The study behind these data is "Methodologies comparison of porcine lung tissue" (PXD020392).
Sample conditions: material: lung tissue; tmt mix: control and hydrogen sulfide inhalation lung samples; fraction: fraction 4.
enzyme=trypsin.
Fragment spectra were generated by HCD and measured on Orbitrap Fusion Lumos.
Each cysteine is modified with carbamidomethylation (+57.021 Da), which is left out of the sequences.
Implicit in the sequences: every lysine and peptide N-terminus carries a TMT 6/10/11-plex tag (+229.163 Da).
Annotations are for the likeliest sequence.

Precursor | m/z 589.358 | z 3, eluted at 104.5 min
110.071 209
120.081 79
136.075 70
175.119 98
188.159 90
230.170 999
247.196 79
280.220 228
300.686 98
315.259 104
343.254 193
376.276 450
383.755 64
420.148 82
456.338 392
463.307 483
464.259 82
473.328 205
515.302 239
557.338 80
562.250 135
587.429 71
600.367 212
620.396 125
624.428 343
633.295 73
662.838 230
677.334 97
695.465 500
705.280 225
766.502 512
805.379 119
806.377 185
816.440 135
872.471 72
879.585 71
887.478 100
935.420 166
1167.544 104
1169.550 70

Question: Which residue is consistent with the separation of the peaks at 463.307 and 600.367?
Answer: The difference is 137.060, which corresponds to histidine (H), residue mass 137.059.

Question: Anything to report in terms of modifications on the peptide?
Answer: Negative.

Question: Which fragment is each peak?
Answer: 110.071: imm(H), 230.170: whole tag, 300.686: y3++, 315.259: a1+, 343.254: b1+, 376.276: y1+, 456.338: b2+, 463.307: y2+, 600.367: y3+, 624.428: b4+, 695.465: b5+, 766.502: b6+, 816.440: y5+, 879.585: b7+, 887.478: y6+

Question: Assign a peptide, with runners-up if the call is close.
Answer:
1. ILPAAALASEHSK (0.99)

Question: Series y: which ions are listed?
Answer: y1, y2, y3, y5 and y6.